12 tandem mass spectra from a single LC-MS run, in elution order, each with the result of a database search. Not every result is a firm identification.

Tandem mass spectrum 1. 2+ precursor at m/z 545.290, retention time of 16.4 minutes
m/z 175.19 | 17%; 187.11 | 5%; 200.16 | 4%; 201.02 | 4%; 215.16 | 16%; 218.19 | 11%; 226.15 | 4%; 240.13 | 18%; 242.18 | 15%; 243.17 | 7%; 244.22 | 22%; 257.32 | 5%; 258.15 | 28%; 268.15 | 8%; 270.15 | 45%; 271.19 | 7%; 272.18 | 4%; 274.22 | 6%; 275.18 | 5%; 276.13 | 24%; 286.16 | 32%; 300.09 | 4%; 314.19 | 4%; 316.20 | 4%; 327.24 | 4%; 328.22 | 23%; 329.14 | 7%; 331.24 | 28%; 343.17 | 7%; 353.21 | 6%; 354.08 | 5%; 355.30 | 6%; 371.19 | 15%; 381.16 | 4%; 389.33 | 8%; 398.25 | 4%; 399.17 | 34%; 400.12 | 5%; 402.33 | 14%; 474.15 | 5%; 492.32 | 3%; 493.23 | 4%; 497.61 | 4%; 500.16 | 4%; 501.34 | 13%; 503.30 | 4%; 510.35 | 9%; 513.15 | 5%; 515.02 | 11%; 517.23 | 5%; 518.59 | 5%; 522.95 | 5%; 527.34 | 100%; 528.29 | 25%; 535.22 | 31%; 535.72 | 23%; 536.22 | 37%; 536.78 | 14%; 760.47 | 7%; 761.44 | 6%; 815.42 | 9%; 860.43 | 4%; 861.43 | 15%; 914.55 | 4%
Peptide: RGDATSAVGVR as its M+1 isotope
Confidence: good, 90%
Lower-ranked matches: none
Peak assignments:
- y1, 175.19
- y2, 274.22
- y3, 331.24
- y8, 760.47
- b9, 815.42
- y3-NH3, 314.19
- y5 or b5, 501.34
- precursor-H2O^2, 536.22

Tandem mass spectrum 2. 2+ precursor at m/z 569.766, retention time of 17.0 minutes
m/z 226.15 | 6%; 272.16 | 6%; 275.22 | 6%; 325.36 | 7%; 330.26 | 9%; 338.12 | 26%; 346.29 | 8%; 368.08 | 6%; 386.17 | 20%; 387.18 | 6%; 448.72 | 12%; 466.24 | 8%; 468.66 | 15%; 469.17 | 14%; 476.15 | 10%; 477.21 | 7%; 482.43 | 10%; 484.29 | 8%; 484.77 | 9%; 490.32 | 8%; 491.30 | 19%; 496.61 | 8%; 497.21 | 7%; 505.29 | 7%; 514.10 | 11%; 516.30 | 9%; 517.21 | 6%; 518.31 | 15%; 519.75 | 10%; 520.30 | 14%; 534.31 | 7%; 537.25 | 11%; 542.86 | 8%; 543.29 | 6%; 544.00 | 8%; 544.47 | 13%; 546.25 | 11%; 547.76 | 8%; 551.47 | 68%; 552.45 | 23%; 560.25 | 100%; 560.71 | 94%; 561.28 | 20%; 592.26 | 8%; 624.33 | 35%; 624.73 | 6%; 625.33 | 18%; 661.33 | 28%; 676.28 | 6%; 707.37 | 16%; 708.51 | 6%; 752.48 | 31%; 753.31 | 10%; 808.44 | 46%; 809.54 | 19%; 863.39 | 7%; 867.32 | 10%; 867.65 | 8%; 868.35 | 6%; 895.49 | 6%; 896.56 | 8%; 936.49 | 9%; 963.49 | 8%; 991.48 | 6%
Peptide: VGNDQGTQYR as its M+1 isotope
Confidence: firm, 99%
Lower-ranked matches: none
Peak assignments:
- y2, 338.12
- y3, 466.24
- y5, 624.33
- y6, 752.48
- y7, 867.32
- y8^2, 491.30
- y9^2, 519.75
- b4, 386.17
- b5, 514.10
- b4-H2O, 368.08
- b5-NH3, 497.21
- a6, 543.29
- precursor-H2O^2, 560.25
- b4 M+1, 387.18
- y6 M+1, 753.31

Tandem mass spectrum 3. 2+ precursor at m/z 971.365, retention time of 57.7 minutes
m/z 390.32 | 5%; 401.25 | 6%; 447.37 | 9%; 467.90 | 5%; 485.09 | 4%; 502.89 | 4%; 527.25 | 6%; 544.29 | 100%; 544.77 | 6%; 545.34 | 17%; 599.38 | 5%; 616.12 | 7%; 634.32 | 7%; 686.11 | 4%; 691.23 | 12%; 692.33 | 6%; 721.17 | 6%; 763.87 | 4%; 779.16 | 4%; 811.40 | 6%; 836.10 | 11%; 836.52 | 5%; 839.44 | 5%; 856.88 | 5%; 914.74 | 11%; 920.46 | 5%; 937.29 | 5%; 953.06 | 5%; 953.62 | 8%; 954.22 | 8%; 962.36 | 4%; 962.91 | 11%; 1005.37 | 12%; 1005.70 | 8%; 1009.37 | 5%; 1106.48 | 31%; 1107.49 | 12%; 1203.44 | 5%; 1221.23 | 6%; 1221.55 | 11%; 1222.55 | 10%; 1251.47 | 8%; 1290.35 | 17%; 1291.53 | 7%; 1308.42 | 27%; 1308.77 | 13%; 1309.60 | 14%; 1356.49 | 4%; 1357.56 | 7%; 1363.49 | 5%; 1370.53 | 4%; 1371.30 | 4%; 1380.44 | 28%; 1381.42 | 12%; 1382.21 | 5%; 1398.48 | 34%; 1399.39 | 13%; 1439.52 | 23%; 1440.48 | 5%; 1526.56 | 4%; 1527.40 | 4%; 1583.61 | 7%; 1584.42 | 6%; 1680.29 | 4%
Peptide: NDEGSMSDTN[Ammonia-loss]GC[Carbamidomethyl]FPGQSR
Confidence: fair, 75%
Lower-ranked matches: none
Peak assignments:
- y3, 390.32
- y4, 447.37
- y5, 544.29
- y6, 691.23
- y9, 1005.37
- y10, 1106.48
- y11, 1221.55
- y12, 1308.42
- y13, 1439.52
- y14, 1526.56
- y14^2, 763.87
- y15, 1583.61
- y16^2, 856.88
- y17^2, 914.74
- b6, 634.32
- b7, 721.17
- b8, 836.10
- b9, 937.29
- b12, 1251.47
- b13, 1398.48
- y5-NH3, 527.25
- y11-H2O, 1203.44
- b5-H2O, 485.09
- b6-H2O, 616.12
- b9-NH3, 920.46
- b13-H2O, 1380.44
- a13, 1370.53
- precursor-H2O^2, 962.36
- y6 M+1, 692.33
- y10 M+1, 1107.49
- y11 M+1, 1222.55
- b13 M+1, 1399.39
- y13 M+1, 1440.48
- y14 M+1, 1527.40
- y15 M+1, 1584.42

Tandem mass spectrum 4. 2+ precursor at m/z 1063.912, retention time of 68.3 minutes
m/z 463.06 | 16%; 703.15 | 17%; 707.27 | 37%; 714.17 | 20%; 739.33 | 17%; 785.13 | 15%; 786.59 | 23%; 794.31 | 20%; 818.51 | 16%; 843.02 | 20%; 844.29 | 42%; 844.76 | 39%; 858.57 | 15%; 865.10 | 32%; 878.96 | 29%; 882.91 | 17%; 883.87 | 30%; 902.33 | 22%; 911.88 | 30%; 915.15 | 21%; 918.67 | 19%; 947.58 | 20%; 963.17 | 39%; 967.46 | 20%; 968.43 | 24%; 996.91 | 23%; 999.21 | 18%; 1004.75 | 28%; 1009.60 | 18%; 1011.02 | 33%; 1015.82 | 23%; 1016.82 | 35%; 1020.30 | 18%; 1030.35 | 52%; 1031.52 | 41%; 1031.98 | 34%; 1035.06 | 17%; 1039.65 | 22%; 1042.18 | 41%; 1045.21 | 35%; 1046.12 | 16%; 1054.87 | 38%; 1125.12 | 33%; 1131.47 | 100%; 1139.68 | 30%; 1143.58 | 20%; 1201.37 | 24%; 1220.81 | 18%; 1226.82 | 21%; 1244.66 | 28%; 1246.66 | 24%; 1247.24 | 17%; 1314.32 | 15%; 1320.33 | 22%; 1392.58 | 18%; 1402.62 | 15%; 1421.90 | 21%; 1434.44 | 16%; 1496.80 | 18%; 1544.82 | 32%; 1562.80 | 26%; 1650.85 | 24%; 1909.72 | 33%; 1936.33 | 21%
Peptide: [Formyl]-C[Carbamidomethyl]C[Carbamidomethyl]SEC[Carbamidomethyl]SALTDAHSC[Carbamidomethyl]IEAK
Confidence: fair, 80%
Lower-ranked matches: none
Peak assignments:
- y6, 707.27
- y7, 844.29
- y9, 1030.35
- y10, 1131.47
- y11, 1244.66
- y13, 1402.62
- y14, 1562.80
- b16, 1909.72
- b6-H2O, 794.31
- b7-H2O, 865.10
- a8, 968.43
- precursor-H2O^2, 1054.87
- y9 M+1, 1031.52

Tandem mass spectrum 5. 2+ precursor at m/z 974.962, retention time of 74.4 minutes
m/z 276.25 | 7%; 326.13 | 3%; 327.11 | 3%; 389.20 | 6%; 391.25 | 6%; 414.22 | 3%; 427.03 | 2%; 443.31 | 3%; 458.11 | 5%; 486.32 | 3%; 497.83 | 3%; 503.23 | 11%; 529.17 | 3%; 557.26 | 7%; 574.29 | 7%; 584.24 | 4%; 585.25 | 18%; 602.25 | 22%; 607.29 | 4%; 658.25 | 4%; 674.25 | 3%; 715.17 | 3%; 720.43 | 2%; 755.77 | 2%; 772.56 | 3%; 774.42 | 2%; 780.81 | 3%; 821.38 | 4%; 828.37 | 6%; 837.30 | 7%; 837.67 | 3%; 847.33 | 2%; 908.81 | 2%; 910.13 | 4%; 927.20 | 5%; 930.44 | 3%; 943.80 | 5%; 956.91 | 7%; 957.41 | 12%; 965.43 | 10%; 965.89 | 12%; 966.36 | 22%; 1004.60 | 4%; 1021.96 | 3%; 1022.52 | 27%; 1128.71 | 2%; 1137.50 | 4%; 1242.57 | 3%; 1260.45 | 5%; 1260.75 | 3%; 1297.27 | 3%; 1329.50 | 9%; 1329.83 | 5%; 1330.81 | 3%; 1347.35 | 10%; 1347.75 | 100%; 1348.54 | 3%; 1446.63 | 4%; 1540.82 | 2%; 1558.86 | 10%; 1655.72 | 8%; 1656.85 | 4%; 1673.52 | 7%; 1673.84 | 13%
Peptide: unassigned

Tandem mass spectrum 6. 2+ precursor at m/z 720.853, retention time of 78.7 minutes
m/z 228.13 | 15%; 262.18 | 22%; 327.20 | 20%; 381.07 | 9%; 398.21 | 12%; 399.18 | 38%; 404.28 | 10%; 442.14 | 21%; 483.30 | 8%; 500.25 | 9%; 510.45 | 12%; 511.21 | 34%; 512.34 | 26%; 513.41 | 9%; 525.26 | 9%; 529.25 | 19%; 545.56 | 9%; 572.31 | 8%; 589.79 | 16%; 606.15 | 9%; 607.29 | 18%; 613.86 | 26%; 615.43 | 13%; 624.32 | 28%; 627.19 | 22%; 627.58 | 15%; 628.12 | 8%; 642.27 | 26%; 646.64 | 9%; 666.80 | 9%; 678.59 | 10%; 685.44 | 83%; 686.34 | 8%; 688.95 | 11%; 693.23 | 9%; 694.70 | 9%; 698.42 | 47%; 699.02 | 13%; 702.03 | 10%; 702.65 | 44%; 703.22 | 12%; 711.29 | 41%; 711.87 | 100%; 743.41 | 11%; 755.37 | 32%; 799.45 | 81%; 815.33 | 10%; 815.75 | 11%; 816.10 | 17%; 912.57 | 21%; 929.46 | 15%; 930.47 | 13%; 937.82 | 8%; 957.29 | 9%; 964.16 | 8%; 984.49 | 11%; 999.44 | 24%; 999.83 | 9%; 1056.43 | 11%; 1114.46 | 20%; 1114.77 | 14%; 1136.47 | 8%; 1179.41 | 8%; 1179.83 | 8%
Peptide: [Formyl]-AQVDSLTADLHSR
Confidence: good, 85%
Lower-ranked matches: none
Peak assignments:
- y2, 262.18
- y3, 399.18
- y5, 627.19
- y6, 698.42
- y7, 799.45
- y8, 912.57
- y9, 999.44
- y9^2, 500.25
- y10, 1114.46
- b2, 228.13
- b3, 327.20
- b4, 442.14
- b5, 529.25
- b6, 642.27
- b7, 743.41
- b9, 929.46
- b11, 1179.41
- b5-H2O, 511.21
- b6-H2O, 624.32
- precursor-H2O^2, 711.87

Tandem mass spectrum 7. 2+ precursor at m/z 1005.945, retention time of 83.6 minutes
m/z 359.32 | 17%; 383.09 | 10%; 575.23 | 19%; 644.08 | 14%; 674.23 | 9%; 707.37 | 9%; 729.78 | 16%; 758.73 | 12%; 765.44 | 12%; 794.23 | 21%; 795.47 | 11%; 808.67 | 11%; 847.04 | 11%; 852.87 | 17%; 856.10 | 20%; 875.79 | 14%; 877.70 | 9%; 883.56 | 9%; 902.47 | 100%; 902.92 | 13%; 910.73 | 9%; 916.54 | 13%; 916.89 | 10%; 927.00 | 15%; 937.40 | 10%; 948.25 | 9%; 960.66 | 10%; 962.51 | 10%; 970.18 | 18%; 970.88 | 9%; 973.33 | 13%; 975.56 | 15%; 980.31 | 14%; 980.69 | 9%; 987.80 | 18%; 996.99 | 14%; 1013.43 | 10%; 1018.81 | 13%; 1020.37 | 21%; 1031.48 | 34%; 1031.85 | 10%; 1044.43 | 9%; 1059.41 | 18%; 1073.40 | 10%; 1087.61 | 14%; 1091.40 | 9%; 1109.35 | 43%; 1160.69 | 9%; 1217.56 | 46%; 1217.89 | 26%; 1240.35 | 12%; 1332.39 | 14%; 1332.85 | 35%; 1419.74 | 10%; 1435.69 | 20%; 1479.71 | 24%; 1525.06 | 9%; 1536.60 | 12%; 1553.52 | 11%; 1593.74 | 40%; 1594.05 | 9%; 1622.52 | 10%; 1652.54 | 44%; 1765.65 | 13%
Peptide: SSNEGGFDGEEPSEMVIVK
Confidence: firm, 99%
Lower-ranked matches: none
Peak assignments:
- y3, 359.32
- y8, 902.47
- y9, 1031.48
- y10, 1160.69
- y11, 1217.56
- y13, 1479.71
- y14, 1536.60
- y15, 1593.74
- y18^2, 962.51
- b8, 794.23
- b10, 980.31
- b11, 1109.35
- b15, 1553.52
- b16, 1652.54
- b17, 1765.65
- b11-H2O, 1091.40
- precursor-H2O^2, 996.99

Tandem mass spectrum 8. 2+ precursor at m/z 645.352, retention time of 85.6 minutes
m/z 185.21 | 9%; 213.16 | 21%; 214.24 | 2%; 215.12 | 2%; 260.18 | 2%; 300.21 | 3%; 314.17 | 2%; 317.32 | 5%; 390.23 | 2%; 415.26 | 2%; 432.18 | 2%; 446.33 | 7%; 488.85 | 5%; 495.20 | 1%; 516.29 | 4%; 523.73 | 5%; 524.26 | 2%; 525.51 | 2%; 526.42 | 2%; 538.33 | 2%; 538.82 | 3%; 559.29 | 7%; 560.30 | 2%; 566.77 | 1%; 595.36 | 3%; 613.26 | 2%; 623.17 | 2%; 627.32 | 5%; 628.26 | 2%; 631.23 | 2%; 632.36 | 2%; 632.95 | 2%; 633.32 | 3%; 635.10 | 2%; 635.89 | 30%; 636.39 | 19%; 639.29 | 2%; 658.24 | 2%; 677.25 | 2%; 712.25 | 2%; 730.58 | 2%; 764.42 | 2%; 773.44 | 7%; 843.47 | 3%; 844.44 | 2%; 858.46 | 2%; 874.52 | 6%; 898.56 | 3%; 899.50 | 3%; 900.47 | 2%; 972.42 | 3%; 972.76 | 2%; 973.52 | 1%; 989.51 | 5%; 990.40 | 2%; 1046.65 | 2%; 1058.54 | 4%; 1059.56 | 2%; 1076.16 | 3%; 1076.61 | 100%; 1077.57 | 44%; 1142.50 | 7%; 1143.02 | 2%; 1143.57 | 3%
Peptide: VISDTDVLEGLK as its M+1 isotope
Confidence: firm, 99%
Lower-ranked matches: none
Peak assignments:
- y2, 260.18
- y3, 317.32
- y4, 446.33
- y5, 559.29
- y7, 773.44
- y8, 874.52
- y9, 989.51
- y10, 1076.61
- y10^2, 538.82
- y11^2, 595.36
- b2, 213.16
- b4, 415.26
- b5, 516.29
- b6, 631.23
- b8, 843.47
- b11, 1142.50
- y10-H2O, 1058.54
- b6-H2O, 613.26
- a2, 185.21
- precursor-H2O^2, 635.89
- y5 M+1, 560.30
- y9 M+1, 990.40
- y10 M+1, 1077.57

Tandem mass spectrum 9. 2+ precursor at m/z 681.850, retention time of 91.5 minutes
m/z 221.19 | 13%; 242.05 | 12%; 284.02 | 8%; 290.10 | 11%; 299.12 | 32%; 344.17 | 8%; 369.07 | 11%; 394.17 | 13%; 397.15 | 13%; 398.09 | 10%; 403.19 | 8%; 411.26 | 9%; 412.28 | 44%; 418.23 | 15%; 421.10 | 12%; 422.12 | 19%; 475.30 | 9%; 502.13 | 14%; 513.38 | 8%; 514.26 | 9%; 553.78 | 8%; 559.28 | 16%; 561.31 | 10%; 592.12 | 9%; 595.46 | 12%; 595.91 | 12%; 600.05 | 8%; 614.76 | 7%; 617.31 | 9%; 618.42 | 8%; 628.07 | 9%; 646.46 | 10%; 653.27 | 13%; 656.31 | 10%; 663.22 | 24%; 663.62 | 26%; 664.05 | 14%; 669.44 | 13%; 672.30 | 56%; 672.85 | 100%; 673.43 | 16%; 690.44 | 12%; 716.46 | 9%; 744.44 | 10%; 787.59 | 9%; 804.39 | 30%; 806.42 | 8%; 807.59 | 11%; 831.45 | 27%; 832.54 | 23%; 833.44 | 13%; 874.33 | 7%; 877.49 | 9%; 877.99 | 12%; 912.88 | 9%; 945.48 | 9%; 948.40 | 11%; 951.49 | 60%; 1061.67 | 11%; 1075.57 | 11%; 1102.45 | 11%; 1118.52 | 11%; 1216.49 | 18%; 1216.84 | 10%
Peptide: [Formyl]-NVGIFNSQGSALK
Confidence: good, 90%
Lower-ranked matches: none
Peak assignments:
- y4, 418.23
- y5, 475.30
- y7, 690.44
- y8, 804.39
- y8^2, 403.19
- y9, 951.49
- y11^2, 561.31
- b2, 242.05
- b3, 299.12
- b4, 412.28
- b5, 559.28
- b9, 945.48
- b12, 1216.49
- b4-H2O, 394.17
- b6-NH3, 656.31
- precursor-H2O^2, 672.85

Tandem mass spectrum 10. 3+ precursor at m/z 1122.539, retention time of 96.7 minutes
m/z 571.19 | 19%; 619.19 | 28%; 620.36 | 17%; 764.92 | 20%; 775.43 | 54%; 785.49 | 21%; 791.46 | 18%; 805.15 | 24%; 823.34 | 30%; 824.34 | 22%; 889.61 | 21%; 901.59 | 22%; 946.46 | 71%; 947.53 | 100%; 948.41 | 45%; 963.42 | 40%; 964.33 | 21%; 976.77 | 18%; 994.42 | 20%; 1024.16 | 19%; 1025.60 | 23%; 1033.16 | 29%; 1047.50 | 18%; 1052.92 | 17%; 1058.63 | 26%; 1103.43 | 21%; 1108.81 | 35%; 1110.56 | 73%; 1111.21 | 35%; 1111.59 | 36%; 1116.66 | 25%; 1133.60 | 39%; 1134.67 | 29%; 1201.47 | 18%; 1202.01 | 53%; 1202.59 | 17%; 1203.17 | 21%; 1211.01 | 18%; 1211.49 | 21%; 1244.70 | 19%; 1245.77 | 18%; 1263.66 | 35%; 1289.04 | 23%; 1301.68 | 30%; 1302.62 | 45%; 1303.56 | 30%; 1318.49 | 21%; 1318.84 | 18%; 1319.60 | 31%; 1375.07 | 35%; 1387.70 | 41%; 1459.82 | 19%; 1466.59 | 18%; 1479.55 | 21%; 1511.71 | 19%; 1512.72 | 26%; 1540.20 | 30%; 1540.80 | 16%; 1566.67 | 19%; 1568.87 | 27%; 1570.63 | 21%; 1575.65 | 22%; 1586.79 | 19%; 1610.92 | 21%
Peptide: TPGHPEFGWTP[Oxidation]GVESTTGPLGQGIGNGVGMAAAAK
Confidence: speculative, 30%
Lower-ranked matches: none
Peak assignments:
- y9, 775.43
- y11, 946.46
- y14, 1244.70
- y15, 1301.68
- y17, 1511.71
- y18, 1568.87
- b8, 823.34
- b10, 1110.56
- b19^2, 976.77
- b20^2, 1033.16
- b20-H2O^2, 1024.16
- b6 or y7, 619.19
- y14 M+1, 1245.77

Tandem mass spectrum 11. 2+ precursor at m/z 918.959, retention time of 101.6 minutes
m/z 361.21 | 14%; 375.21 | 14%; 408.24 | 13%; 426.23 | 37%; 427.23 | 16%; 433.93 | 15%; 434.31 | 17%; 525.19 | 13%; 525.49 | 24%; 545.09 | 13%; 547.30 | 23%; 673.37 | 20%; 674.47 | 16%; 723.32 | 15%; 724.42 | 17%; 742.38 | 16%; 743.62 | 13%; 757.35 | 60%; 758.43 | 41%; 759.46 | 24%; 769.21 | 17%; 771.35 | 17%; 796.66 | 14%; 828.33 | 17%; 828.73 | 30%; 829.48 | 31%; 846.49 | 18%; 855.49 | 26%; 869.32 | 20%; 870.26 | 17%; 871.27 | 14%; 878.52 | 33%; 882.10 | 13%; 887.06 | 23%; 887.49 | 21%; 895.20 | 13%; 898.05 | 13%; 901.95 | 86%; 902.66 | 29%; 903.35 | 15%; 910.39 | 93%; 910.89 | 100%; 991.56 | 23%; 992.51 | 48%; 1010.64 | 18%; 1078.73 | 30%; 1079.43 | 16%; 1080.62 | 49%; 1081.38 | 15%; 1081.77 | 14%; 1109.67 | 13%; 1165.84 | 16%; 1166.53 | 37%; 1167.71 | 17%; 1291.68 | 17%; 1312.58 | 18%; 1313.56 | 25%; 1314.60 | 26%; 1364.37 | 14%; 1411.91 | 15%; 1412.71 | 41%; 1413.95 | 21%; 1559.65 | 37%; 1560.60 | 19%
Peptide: [Formyl]-IHFVM[Oxidation]SSYAPIISAEK
Confidence: good, 85%
Lower-ranked matches: none
Peak assignments:
- y4, 434.31
- y5, 547.30
- y7, 757.35
- y8, 828.73
- y10, 1078.73
- y11, 1165.84
- y12, 1312.58
- y13, 1411.91
- b3, 426.23
- b4, 525.49
- b7, 846.49
- b9, 1080.62
- b3-H2O, 408.24
- y9 or b8-H2O, 991.56
- precursor-H2O^2, 910.39
- precursor-NH3^2, 910.89

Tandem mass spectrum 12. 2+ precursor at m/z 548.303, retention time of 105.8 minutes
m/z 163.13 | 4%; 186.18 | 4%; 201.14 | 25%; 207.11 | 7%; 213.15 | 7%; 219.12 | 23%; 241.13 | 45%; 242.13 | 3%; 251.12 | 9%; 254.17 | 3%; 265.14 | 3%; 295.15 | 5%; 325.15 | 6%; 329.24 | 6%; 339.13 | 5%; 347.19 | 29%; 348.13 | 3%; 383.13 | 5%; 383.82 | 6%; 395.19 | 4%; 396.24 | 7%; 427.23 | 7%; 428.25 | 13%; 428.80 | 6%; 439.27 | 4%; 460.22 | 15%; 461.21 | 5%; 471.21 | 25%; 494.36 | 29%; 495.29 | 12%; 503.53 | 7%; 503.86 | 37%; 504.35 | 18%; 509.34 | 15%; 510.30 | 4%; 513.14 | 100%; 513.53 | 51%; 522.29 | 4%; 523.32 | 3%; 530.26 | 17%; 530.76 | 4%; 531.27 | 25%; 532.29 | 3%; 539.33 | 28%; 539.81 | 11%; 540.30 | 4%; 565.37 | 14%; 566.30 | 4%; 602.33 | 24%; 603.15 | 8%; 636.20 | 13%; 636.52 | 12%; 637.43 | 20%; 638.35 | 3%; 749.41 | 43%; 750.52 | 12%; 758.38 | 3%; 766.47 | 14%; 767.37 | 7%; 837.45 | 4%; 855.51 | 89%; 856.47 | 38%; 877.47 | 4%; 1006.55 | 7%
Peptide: [Formyl]-VLPGVAALQEA
Confidence: good, 85%
Lower-ranked matches: none
Peak assignments:
- y2, 219.12
- y3, 347.19
- y4, 460.22
- y5, 531.27
- y6, 602.33
- y8, 758.38
- y9, 855.51
- b2, 241.13
- b4, 395.19
- b5, 494.36
- b6, 565.37
- b7, 636.52
- b8, 749.41
- b9, 877.47
- b10, 1006.55
- y2-H2O, 201.14
- y3-H2O, 329.24
- y9-H2O, 837.45
- a2, 213.15
- precursor-H2O^2, 539.33
- y4 M+1, 461.21
- b5 M+1, 495.29
- y5 M+1, 532.29
- b6 M+1, 566.30
- y6 M+1, 603.15
- b8 M+1, 750.52
- y9 M+1, 856.47

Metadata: Organism of origin: Prymnesium parvum. The sample: strain: 12B1; material: lyophilized cell pellet; extract: tryptic peptides (urea/SDS lysate). Proteins were cut into peptides with trypsin. Fragmentation by CID; spectra measured on Orbitrap Fusion. The fragment scans are low resolution (about ±0.5 m/z).